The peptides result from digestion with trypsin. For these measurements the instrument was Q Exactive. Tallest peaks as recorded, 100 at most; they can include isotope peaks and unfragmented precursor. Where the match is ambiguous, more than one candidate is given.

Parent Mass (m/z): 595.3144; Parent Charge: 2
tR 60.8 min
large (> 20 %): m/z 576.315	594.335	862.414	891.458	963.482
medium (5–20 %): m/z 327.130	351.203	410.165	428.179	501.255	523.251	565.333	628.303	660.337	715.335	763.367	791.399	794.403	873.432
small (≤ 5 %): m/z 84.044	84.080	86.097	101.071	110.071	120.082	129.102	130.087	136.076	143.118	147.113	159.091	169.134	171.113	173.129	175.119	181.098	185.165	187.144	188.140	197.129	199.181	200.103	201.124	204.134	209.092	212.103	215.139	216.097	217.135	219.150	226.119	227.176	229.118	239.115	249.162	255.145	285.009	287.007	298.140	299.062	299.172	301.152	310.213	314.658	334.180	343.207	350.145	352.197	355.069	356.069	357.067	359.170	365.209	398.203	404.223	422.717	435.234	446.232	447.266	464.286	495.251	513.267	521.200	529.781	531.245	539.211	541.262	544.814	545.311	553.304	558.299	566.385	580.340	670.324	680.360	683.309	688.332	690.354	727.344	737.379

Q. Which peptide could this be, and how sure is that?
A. VAQPGGDTIFGK - 99%

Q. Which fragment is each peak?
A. immonium Q-NH3 (84.044), immonium K-NH3 (84.080), immonium L/I (86.097), immonium Q (101.071), immonium F (120.082), y1-H2O (129.102), y1-NH3 (130.087), a2 (143.118), y1 (147.113), b2 (171.113), TI-CO internal (187.144), TI-H2O internal (197.129), AQ internal (200.103), y2 (204.134), PGG internal (212.103), TI internal (215.139), QP internal (226.119), b3 (299.172), PGGD internal (327.130), y3-NH3 (334.180), y3 (351.203), PGGDT internal (428.179), b5-H2O (435.234), y9++ (446.232), y4 (464.286), y10-H2O++ (501.255), PGGDTI internal (541.262), y5 (565.333), y6 (680.360), y7 (737.379), y8 (794.403), y9 (891.458)

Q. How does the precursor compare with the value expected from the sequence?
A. Taking 595.3142 as the calculated m/z, the error equals +0.3 ppm.